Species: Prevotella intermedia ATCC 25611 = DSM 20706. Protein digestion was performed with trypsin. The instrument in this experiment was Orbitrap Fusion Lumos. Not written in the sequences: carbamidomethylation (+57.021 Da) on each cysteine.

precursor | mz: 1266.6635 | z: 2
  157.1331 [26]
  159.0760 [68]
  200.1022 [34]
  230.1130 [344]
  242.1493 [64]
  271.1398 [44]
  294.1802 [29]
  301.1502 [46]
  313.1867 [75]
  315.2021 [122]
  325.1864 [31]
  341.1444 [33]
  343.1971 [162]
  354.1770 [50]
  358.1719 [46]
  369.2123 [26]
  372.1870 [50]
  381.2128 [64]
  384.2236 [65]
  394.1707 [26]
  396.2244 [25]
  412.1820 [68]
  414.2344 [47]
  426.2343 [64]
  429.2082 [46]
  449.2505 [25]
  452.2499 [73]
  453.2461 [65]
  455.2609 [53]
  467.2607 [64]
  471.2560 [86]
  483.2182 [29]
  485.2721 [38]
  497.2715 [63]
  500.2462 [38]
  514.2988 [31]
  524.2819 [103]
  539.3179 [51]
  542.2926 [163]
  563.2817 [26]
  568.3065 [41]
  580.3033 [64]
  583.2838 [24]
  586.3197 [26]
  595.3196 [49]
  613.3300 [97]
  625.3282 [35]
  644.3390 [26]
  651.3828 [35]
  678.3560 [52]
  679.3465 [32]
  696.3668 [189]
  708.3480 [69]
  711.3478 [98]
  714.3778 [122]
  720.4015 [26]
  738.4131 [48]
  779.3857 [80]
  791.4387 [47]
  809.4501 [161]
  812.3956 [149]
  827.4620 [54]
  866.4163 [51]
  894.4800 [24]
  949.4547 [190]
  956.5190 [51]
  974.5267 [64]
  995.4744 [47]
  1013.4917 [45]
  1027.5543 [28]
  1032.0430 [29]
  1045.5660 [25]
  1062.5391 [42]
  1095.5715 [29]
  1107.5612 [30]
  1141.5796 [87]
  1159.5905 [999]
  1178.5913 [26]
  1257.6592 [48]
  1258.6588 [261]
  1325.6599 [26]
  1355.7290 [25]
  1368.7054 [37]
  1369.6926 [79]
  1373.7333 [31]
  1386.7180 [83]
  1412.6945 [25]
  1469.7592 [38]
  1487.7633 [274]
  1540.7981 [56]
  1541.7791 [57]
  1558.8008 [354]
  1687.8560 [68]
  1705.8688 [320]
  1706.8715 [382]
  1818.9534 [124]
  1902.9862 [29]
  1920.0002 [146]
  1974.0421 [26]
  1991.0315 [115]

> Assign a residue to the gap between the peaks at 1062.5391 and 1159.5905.
The residue mass of proline (P) is 97.0528, which matches the gap of 97.0514.

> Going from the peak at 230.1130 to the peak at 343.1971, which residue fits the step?
Spacing 113.0841 -> leucine or isoleucine (L/I), residue mass 113.0841.

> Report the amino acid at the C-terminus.
K = lysine.

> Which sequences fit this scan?
SAAIQAATLFATQVPLHTMQASFK
Confidence: very strong, 99%

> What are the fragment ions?
159.0760 = b2; 200.1022 = int(QA); 230.1130 = b3; 242.1493 = int(IQ); 271.1398 = int(QAA); 294.1802 = y2; 301.1502 = int(ATQ); 313.1867 = int(AIQ); 315.2021 = a4; 325.1864 = b4-H2O; 343.1971 = b4; 372.1870 = int(QAAT); 381.2128 = y3; 384.2236 = int(AAIQ); 426.2343 = int(TQVP); 449.2505 = int(PLHT); 452.2499 = y4; 453.2461 = b5-H2O; 471.2560 = b5; 514.2988 = a6; 524.2819 = b6-H2O; 542.2926 = b6; 563.2817 = y5-NH3; 580.3033 = y5; 595.3196 = b7-H2O; 613.3300 = b7; 696.3668 = b8-H2O; 708.3480 = int(PLHTMQ); 711.3478 = y6; 714.3778 = b8; 809.4501 = b9-H2O; 812.3956 = y7; 827.4620 = b9; 949.4547 = y8; 956.5190 = b10-H2O; 974.5267 = b10; 1027.5543 = b11-H2O; 1032.0430 = b20-H2O²⁺; 1045.5660 = b11; 1062.5391 = y9; 1095.5715 = y20²⁺; 1141.5796 = y10-H2O; 1159.5905 = y10; 1257.6592 = precursor-H2O²⁺; 1258.6588 = y11; 1355.7290 = b14-H2O; 1368.7054 = y12-H2O; 1369.6926 = y12-NH3; 1373.7333 = b14; 1386.7180 = y12; 1469.7592 = y13-H2O; 1487.7633 = y13; 1540.7981 = y14-H2O; 1541.7791 = y14-NH3; 1558.8008 = y14; 1687.8560 = y15-H2O; 1705.8688 = y15; 1706.8715 = y15 iso1; 1818.9534 = y16; 1902.9862 = y17-NH3; 1920.0002 = y17; 1991.0315 = y18

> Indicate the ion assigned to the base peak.
The peak at m/z 1159.5905 belongs to y10, i.e. the last 10 residues (PLHTMQASFK), charge 1+.

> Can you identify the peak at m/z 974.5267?
Ion: b10. m/z: 974.5267. Corresponds to the first 10 residues (SAAIQAATLF), charge 1+.